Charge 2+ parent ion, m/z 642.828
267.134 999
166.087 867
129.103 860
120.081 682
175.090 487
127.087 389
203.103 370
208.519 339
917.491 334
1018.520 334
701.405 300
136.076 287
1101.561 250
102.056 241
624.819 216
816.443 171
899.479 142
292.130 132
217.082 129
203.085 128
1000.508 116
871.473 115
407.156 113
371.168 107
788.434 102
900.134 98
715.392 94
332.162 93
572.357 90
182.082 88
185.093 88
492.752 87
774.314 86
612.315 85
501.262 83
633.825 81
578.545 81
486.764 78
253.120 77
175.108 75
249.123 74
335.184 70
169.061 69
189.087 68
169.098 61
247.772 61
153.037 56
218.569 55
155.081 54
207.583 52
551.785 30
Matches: {"AMKKIESETTF": "99%"}
Chemical formula: C56H93N13O19S
Share of listed intensity explained: 54%
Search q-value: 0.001
Source protein: Mucin-16 (MUC16, Q8WXI7)
Residues: 6352-6362
Taxon: Homo sapiens
Precursor neutral mass: 1283.641 Da
Residues whose order the peaks leave open: A1-M2, K3-I5, E8-T9
Ion assignments: imm(E) (102.06), imm(F) (120.08), y1+ (166.09), a2+ (175.09), TT-CO internal (175.11), TT-H2O internal (185.09), ES-CO internal (189.09), b2+ (203.09), TT internal (203.10), ES internal (217.08), y2-H2O+ (249.12), y2+ (267.13), b5+ (572.36), precursor-H2O++ (633.83), b6+ (701.41), b7+ (788.43), b9-H2O+ (1000.51), b9+ (1018.52), b10-H2O+ (1101.56)

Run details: Organism: Homo sapiens. Sample conditions: material: ovarian tumor tissue; clinical group: high-grade serous ovarian carcinoma; extract: MHC class I immunoprecipitated peptides (W6/32). The peptides were measured without protease digestion. The data come from Q Exactive HF.